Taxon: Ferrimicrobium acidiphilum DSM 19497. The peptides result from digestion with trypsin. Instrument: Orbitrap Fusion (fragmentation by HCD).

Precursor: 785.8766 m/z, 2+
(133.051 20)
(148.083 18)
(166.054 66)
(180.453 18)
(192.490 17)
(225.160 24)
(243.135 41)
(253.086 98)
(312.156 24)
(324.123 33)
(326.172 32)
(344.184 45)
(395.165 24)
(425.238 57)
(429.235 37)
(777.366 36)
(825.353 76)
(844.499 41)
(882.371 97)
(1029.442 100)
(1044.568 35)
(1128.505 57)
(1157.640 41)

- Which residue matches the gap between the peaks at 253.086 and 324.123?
  The two peaks differ by 71.037; this matches alanine (A), residue mass 71.037.

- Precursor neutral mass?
  Multiplying (m/z − 1.00728) by 2 gives a neutral mass of 1569.739 Da.

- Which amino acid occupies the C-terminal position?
  M = methionine.

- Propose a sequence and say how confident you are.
  1) IETVVFGPADFAASM[Oxidation] (0.99)

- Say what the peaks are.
  y1+ = 166.054 | y2+ = 253.086 | y3+ = 324.123 | y4+ = 395.165 | y8+ = 825.353 | y9+ = 882.371 | y10+ = 1029.442 | y11+ = 1128.505 | b2+ = 243.135 | b3+ = 344.184 | b3-H2O+ = 326.172 | b4-H2O+ = 425.238 | p-NH3++ = 777.366 | int ETVV = 429.235

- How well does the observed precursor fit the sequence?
  Referenced to the computed m/z of 785.8765, the error is +0.1 ppm.

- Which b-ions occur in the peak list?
  b2 and b3.

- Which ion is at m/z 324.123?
  m/z 324.123 is assigned as y3+, that is, the last 3 residues (ASM), charge 1+.

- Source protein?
  Malyl-CoA lyase (mcl1, A0A0D8FWP4), residues 156 to 170.